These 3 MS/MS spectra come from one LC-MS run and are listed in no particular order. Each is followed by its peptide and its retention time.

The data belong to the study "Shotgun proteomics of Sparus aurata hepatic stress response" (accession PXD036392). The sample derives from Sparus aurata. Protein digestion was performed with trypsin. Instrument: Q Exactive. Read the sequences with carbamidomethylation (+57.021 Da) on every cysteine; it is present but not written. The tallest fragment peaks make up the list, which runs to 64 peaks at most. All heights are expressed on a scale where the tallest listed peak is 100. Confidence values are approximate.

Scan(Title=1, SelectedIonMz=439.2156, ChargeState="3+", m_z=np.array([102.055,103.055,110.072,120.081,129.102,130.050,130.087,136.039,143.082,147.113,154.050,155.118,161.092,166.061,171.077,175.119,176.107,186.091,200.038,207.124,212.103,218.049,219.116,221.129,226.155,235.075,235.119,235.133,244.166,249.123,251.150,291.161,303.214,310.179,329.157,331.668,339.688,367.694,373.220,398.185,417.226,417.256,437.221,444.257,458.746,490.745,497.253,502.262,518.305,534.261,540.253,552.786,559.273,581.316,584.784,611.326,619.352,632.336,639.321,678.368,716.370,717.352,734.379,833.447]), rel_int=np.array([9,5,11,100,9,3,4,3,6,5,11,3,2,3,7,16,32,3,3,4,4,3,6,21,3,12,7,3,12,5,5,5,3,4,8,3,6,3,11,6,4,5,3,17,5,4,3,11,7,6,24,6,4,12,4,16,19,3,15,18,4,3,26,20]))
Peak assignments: 175.12: y1, 303.21: y2, 417.26: y3, 518.31: y4, 619.35: y5, 310.18: y5++, 734.38: y6, 367.69: y6++, 833.45: y7, 417.23: y7++, 490.75: y8++, 534.26: y9++, 584.78: y10++, 249.12: b2, 716.37: y6-H2O, 717.35: y6-NH3, 458.75: y8-CH4SO++, 502.26: y9-CH4SO++, 552.79: y10-CH4SO++, 221.13: a2, 235.08: SM[+15.9949] internal, 120.08: imm F
Hits:
1) FTSM[+15.9949]VDTTNKR 99%
Further peaks fit a co-eluting peptide: GRDPNVPHAPTR (3+), giving 329.16: b3, 373.22: y3, 444.26: y4, 540.25: b5, 581.32: y5, 639.32: b6, 678.37: y6
tR = 19.9 min

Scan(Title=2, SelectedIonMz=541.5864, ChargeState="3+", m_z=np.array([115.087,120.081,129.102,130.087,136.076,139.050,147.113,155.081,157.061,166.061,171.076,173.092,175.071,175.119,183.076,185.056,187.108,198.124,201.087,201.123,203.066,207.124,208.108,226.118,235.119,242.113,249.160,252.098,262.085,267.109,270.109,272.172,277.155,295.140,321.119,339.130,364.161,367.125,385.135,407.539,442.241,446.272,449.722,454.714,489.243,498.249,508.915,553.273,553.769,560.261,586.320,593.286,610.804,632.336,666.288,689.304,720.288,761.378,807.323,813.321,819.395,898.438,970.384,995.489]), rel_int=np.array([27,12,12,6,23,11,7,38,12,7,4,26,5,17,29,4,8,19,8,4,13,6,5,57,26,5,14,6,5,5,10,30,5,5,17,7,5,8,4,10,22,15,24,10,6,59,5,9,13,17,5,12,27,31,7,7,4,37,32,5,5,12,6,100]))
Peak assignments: 175.12: y1, 446.27: y4, 632.34: y6, 761.38: y7, 898.44: y8, 449.72: y8++, 995.49: y9, 498.25: y9++, 610.80: y11++, 201.09: b2, 489.24: y9-H2O++, 553.27: y10-H2O++, 553.77: y10-NH3++, 183.08: b2-H2O, 270.11: b3-H2O, 385.14: b4-H2O, 173.09: a2, 175.07: SD-CO internal, 185.06: SD-H2O internal, 198.12: PQ-CO internal, 203.07: SD internal, 207.12: PH-CO internal, 226.12: PQ internal, 235.12: PH internal, 267.11: HE internal, 364.16: PHE internal
Hits:
1) EASDPQPHEGESALR 99%
tR = 21.2 min

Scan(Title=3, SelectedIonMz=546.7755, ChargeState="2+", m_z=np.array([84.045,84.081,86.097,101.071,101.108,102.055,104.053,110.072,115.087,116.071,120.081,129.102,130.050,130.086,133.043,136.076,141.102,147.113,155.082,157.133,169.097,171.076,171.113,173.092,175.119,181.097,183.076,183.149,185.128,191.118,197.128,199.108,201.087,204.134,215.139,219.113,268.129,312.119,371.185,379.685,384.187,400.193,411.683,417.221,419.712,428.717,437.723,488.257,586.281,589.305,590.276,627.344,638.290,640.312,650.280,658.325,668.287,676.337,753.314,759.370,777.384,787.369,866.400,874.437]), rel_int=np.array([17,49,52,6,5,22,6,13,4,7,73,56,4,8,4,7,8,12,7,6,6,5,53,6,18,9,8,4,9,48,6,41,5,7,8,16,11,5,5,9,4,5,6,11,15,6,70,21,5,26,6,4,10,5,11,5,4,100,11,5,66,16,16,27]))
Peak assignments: 175.12: y1, 488.26: y4, 589.31: y5, 777.38: y7, 874.44: y8, 437.72: y8++, 219.11: b2, 676.34: b7, 400.19: y3-NH3, 759.37: y7-H2O, 428.72: y8-H2O++, 658.33: b7-H2O, 191.12: a2, 141.10: AP-CO internal, 155.08: TA-H2O internal, 169.10: AP internal, 171.11: PT-CO internal, 173.09: TA internal, 181.10: PT-H2O internal, 199.11: PT internal, 84.05: imm Q-NH3, 101.07: imm Q, 120.08: imm F
Hits:
1) FAPTSTANQR 99%
tR = 20.8 min